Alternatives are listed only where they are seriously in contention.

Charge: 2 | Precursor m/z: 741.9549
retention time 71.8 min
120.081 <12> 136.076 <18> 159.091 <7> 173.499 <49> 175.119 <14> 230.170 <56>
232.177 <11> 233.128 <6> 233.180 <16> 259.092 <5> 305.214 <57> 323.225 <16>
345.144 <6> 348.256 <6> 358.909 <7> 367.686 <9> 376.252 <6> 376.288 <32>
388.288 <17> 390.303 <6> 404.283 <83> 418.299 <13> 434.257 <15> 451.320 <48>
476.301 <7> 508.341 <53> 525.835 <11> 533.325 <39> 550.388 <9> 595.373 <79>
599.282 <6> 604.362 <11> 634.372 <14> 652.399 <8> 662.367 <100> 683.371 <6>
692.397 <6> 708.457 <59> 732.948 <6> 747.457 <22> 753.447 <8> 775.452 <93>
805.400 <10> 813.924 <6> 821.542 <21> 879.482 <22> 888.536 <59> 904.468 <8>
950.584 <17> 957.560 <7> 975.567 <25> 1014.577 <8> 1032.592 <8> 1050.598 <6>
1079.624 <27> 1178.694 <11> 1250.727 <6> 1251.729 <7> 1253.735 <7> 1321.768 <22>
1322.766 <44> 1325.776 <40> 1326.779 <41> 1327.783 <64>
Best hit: (tmtpro)-VEEILSGK(tmtpro) (confidence 99%)
PTMs: a TMTpro tag on the N-terminus and a TMTpro tag on K8 | Formula: C54[13C]14H117N11[15N]4O20 | Calculated monoisotopic mass: 1481.8950 Da | Error: +0.1 ppm | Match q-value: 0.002 | Protein: Fatty acyl-CoA reductase 1 (Far1, Q66H50) | Order not shown by the fragments: none
Fragment assignments: 451.32 y1; 508.34 y2; 595.37 y3; 708.46 y4; 821.54 y5; 950.58 y6; 1079.62 y7; 404.28 b1; 533.33 b2; 662.37 b3; 775.45 b4; 888.54 b5; 975.57 b6; 1032.59 b7; 957.56 b6-H2O; 1014.58 b7-H2O; 376.29 a1; 634.37 a3; 747.46 a4; 732.95 p-H2O(2+); 259.09 internal-EE; 305.21 cleaved tag

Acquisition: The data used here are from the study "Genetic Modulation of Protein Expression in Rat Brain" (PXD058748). Taxon: Rattus norvegicus. Brain proteomes of two parental rat strains and 29 HXB/BXH recombinant inbred strains were profiled by TMT-based proteomics to map genetic regulation of protein expression. Runs are fractions of pooled TMT-labelled samples, so individual strains are mixed within each run. Experimental condition: material: whole brain. Digestion of the proteins employed trypsin. Data were collected with HCD fragmentation on Orbitrap Fusion.